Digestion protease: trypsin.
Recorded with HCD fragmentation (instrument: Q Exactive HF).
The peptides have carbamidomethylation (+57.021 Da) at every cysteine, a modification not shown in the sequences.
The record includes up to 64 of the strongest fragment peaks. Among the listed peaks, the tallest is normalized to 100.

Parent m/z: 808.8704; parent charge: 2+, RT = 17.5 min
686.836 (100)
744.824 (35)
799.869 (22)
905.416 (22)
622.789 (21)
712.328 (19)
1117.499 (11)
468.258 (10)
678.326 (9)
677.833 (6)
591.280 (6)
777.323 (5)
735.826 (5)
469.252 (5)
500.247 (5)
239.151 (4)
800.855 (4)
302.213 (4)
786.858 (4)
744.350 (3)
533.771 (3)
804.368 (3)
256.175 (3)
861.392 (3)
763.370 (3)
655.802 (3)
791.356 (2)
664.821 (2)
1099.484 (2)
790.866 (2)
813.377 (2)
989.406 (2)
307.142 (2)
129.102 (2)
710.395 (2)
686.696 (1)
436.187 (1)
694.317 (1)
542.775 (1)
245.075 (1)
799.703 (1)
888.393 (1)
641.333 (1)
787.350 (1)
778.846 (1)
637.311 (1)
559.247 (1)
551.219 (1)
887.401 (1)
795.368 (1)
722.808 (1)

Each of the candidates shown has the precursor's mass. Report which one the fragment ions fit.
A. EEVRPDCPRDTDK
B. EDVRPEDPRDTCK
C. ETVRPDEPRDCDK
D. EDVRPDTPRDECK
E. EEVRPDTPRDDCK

Chosen: D (EDVRPDTPRDECK).

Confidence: 99%
Fragment ions:
m/z 129.102: y1-H2O
m/z 245.075: b2
m/z 256.175: internal-VR
m/z 307.142: y2
m/z 436.187: y3
m/z 468.258: internal-DVRP
m/z 500.247: b4
m/z 533.771: b9²⁺
m/z 551.219: y4
m/z 559.247: y9²⁺
m/z 591.280: b10²⁺
m/z 637.311: y10²⁺
m/z 655.802: b11²⁺
m/z 677.833: y11-H2O²⁺
m/z 678.326: y11-NH3²⁺
m/z 686.836: y11²⁺
m/z 694.317: b6-H2O
m/z 712.328: b6
m/z 735.826: b12²⁺
m/z 744.350: y12²⁺
m/z 787.350: y6-NH3
m/z 795.368: b7-H2O
m/z 799.869: p-H2O²⁺
m/z 804.368: y6
m/z 813.377: b7
m/z 887.401: y7-H2O
m/z 888.393: y7-NH3
m/z 905.416: y7
m/z 1099.484: y9-H2O
m/z 1117.499: y9